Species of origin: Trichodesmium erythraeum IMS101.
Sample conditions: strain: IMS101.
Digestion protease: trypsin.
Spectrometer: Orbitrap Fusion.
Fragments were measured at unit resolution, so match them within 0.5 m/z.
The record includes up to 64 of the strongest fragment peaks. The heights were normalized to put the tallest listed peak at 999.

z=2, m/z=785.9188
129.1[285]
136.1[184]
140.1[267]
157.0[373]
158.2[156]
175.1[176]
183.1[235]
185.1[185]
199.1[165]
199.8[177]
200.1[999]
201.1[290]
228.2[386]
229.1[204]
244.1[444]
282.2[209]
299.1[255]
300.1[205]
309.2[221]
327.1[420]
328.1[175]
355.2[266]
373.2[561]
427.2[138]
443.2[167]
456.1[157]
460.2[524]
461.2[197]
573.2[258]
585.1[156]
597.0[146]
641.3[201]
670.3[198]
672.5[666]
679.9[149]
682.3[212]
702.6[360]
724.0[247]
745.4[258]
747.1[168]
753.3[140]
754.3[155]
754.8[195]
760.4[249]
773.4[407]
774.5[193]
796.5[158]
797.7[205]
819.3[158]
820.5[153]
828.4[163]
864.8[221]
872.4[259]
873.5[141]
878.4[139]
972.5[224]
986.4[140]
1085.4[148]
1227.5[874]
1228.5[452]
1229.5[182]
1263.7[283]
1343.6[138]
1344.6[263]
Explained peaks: 129.1 y1-H2O+, 200.1 a2+, 228.2 b2+, 299.1 b3+, 355.2 y3-H2O+, 373.2 y3+, 443.2 a5+ or y4-NH3+, 460.2 y4+, 461.2 y4+ iso1, 573.2 y5+, 672.5 y13++ or y6+, 682.3 b7-NH3+, 773.4 y7+, 774.5 y7+ iso1, 872.4 y8+, 873.5 y8+ iso1, 1343.6 y13+
Leading candidate: NIAGDEVVTVISPEK [confident]
PTMs: none | Chemical formula: C68H115N17O25 | Monoisotopic mass: 1569.8250 Da | Error: -1.2 ppm | Explained intensity: 35% | Bond coverage: 7 of 14 | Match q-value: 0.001 | Protein's organism: Trichodesmium erythraeum | Precursor neutral mass: 1569.823 Da | Order not fixed by the main ion series: N1-I2, G4-V7, T9-V10, P13-K15